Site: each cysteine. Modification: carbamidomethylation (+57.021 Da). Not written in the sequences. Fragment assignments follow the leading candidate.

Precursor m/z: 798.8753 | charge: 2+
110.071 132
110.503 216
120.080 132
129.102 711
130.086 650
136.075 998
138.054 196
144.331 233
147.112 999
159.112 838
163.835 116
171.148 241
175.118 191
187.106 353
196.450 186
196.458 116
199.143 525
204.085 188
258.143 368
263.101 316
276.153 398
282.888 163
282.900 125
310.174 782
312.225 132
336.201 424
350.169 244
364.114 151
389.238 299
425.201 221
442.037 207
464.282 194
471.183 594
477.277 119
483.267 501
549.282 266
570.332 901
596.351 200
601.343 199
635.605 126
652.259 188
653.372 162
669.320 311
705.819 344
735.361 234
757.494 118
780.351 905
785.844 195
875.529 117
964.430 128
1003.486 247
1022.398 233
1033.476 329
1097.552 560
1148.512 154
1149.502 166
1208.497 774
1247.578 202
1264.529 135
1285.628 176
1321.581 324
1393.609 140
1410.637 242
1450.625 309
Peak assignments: y1-H2O at 129.102; y1-NH3 at 130.086; imm(Y) at 136.075; y1 at 147.112; a2 at 159.112; b2 at 187.106; y2-H2O at 258.143; y2 at 276.153; b3 at 350.169; y3 at 389.238; b7++ at 425.201; y11++ at 705.819; b8 at 964.430; y8 at 1033.476; b10 at 1208.497; y10 at 1247.578; b11 at 1321.581; y11-NH3 at 1393.609; y11 at 1410.637; b12 at 1450.625
Best match: SVYVDERDEDLEK
Certainty: very strong
Error: +2.8 ppm
Intensity explained: 43%
Protein match: Zinc finger CCCH domain-containing protein 15 (ZC3H15, A0A671VK79)
Location: 132-144
Taxon: Sparus aurata
Residues the ladder does not order: S1-V2, V4-D5, E6-R7, E9-D10

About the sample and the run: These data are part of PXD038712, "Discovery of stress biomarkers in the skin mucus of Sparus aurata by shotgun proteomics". Organism: Sparus aurata. Sample details: material: skin mucus; treatment: hypoxia. Proteolytic enzyme: trypsin. Recorded on Q Exactive.